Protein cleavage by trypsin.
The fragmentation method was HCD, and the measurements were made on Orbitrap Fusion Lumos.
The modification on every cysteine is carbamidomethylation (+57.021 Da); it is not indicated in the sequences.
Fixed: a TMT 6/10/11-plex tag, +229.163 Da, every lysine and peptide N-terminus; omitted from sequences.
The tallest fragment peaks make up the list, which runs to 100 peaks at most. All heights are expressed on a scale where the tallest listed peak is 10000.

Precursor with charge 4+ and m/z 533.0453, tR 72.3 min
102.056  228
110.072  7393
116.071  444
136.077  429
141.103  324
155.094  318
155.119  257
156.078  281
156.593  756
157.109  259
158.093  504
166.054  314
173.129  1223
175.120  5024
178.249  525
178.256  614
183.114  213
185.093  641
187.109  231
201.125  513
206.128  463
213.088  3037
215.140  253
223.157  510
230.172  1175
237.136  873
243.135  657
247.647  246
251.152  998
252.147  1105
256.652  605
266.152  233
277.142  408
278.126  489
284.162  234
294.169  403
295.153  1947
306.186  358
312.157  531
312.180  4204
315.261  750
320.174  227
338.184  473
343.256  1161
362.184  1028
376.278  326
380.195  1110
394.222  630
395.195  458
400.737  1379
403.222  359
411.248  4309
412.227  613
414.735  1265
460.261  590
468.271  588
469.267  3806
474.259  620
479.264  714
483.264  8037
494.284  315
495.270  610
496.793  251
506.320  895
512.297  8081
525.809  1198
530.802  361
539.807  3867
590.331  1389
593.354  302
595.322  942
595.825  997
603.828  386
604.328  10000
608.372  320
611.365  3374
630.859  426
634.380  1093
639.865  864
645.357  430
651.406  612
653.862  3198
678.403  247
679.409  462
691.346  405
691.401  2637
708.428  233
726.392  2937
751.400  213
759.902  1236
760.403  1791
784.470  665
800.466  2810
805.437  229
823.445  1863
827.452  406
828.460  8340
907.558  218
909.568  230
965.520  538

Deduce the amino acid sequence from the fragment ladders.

In neutral form, the 4+ precursor at m/z 533.0453 has a mass of 2128.152 Da.

y ladder, read from the C-terminal end, beginning with water plus a proton (19.018):
y1 175.120: +156.102 = R
y2 312.180: +137.060 = H
y3 411.248: +99.068 = V
y4 512.297: +101.049 = T
y5 611.365: +99.068 = V
y6 726.392: +115.027 = D
y7 823.445: +97.053 = P
Mass difference, last y ion to MH+: 1305.71 = residues left unassigned

We read the b series from the N-terminus, starting from a proton (1.007):
b1 343.256: +342.249 = L/I with the terminal +229.16
b2 506.320: +163.064 = Y
b3 634.380: +128.060 = Q
b4 691.401: +57.021 = G
b5 828.460: +137.059 = H
b6 965.520: +137.060 = H

The complement of y 823.445 lies 341.20 from b 965.520: residues left unassigned

From these steps alone: LYQGHH[341.20]PDVTVHR. Leu and Ile weigh the same, so both are written L.

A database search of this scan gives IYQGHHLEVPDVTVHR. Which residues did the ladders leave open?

LEV weighs 341.195, for the gap of 341.20.
Its calculated mass is 2128.138 Da, and the precursor gives 2128.152.

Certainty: very strong
Explained peaks: immonium E (102.056) | immonium H (110.072) | immonium Y (136.077) | y2++ (156.593) | y1-H2O (157.109) | y1-NH3 (158.093) | internal-VT-CO (173.129) | y1 (175.120) | internal-VT-H2O (183.114) | internal-PD-CO (185.093) | internal-VT (201.125) | y3++ (206.128) | internal-PD (213.088) | internal-LE-CO (215.140) | internal-HL-CO (223.157) | cleaved tag (230.172) | internal-VH (237.136) | internal-LE (243.135) | y4-H2O++ (247.647) | internal-HL (251.152) | y4++ (256.652) | y2-H2O (294.169) | y2-NH3 (295.153) | y5++ (306.186) | internal-VPD (312.157) | y2 (312.180) | a1 (315.261) | internal-TVH-H2O (320.174) | internal-TVH (338.184) | b1 (343.256) | internal-HLE-H2O (362.184) | internal-HLE (380.195) | y3-NH3 (394.222) | b8+++ (403.222) | y3 (411.248) | y7++ (412.227) | b5++ (414.735) | b6-H2O++ (474.259) | internal-HLEV (479.264) | b6++ (483.264) | y4-H2O (494.284) | y4-NH3 (495.270) | b2 (506.320) | y4 (512.297) | b7-H2O++ (530.802) | b7++ (539.807) | y5-H2O (593.354) | b8-H2O++ (595.322) | b8-H2O++ isotope (595.825) | b8++ (604.328) | y5 (611.365) | b3 (634.380) | b9++ (653.862) | b4 (691.401) | y6 (726.392) | b11++ (759.902) | b11++ isotope (760.403) | a5 (800.466) | y7-H2O (805.437) | y7 (823.445) | b5 (828.460) | b6 (965.520)